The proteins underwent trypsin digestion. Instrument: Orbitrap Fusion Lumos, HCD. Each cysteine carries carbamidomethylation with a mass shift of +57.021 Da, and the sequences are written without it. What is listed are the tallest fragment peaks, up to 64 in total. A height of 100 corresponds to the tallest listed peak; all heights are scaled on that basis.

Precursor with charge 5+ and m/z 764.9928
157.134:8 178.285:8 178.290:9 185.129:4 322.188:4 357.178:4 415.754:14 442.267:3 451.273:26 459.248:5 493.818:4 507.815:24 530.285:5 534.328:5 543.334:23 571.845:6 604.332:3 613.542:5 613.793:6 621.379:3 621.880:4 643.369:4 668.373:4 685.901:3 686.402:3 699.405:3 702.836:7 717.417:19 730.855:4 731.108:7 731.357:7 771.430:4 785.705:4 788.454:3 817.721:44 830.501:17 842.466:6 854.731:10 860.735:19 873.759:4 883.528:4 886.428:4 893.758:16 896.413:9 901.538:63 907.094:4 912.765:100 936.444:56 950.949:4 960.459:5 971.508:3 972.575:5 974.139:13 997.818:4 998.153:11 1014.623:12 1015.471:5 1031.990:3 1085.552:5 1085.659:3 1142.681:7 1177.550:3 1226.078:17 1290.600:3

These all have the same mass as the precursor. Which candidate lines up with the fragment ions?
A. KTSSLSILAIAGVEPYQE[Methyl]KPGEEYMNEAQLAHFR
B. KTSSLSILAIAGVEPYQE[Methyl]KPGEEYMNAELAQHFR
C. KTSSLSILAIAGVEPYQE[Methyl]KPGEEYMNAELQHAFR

Candidate A, KTSSLSILAIAGVEPYQE[Methyl]KPGEEYMNEAQLAHFR.

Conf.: 0.85
Peaks accounted for:
  157.134 int LA-CO
  185.129 int LA
  322.188 y2
  357.178 int AGVE
  415.754 b8²⁺
  442.267 b9-H2O²⁺
  451.273 b9²⁺
  459.248 y3
  507.815 b10²⁺
  530.285 y4
  534.328 b11-H2O²⁺
  543.334 b11²⁺
  571.845 b12²⁺
  604.332 b6
  621.379 b13²⁺
  621.880 b13²⁺ iso1
  643.369 y5
  685.901 b14²⁺
  686.402 b14²⁺ iso1
  699.405 b7-H2O
  717.417 b7
  771.430 y6
  817.721 y20³⁺
  830.501 b8
  842.466 y7
  860.735 y21³⁺
  883.528 b9-H2O
  893.758 y22³⁺
  896.413 y15²⁺
  901.538 b9
  912.765 y23³⁺
  936.444 y24³⁺
  960.459 y16²⁺
  971.508 y8
  974.139 y25³⁺
  997.818 y26³⁺
  998.153 y26³⁺ iso1
  1014.623 b10
  1031.990 y17²⁺
  1085.552 y9
  1085.659 b11
  1142.681 b12
  1177.550 y19²⁺
  1226.078 y20²⁺
  1290.600 y21²⁺